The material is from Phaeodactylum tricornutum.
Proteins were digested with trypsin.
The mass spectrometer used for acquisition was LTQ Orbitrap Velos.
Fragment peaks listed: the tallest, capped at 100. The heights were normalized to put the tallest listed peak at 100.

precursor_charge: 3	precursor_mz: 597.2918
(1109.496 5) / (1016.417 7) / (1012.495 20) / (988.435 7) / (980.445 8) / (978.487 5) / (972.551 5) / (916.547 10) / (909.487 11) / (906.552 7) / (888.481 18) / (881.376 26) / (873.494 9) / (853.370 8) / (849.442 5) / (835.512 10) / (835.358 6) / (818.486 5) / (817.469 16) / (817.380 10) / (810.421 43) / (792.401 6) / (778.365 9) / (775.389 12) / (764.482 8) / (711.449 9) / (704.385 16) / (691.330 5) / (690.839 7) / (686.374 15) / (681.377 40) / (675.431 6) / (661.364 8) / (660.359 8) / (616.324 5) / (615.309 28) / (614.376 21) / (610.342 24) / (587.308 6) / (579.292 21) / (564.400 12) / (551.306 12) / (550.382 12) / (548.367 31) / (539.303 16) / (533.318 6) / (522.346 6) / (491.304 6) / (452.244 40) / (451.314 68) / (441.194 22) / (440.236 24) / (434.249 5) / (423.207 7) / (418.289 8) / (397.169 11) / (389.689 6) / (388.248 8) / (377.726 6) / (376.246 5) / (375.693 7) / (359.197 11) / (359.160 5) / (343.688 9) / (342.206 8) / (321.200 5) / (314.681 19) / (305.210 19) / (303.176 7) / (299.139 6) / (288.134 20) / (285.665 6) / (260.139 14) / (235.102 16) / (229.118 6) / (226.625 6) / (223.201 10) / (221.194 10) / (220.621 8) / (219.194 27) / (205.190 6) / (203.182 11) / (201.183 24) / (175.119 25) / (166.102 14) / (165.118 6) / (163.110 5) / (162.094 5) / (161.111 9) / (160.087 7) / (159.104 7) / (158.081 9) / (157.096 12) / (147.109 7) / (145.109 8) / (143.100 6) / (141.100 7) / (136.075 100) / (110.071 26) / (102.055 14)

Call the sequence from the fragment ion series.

Given a precursor m/z of 597.2918 and a charge of 3+, the neutral mass equals 1788.854 Da.

y series, read from the C-terminus, starting from water plus a proton (19.018):
y1 175.119: +156.101 = R
y2 303.176: +128.057 = Q
y3 440.236: +137.060 = H
y4 539.303: +99.067 = V
y5 610.342: +71.039 = A
y6 681.377: +71.035 = A
y7 810.421: +129.044 = E
y8 909.487: +99.066 = V
y9 1012.495: +103.008 = C
From the last y ion to the intact peptide (MH+): 777.37 = a gap of unknown composition

With a proton (1.007) as the starting point, the b ladder from the N-terminus reads:
b1 452.244: +451.237 = M(+15.99) with the terminal +304.21
b2 615.309: +163.065 = Y
b3 778.365: +163.056 = Y
b4 881.376: +103.011 = C
b5 980.445: +99.069 = V
b6 1109.496: +129.051 = E

For the matched peptide, (itraq8)-M(ox)YYCVEAAVHQR, the calculated mass is 1788.859 Da.

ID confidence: confident
Assigned peaks:
102.055 E immonium
110.071 H immonium
136.075 Y immonium
175.119 y1
220.621 y3^2
303.176 y2
305.210 intact tag
423.207 y3-NH3
440.236 y3
452.244 b1
539.303 y4
587.308 a2
610.342 y5
615.309 b2
681.377 y6
778.365 b3
792.401 y7-H2O
810.421 y7
817.380 b4-CH4SO
881.376 b4
909.487 y8
980.445 b5
1012.495 y9
1109.496 b6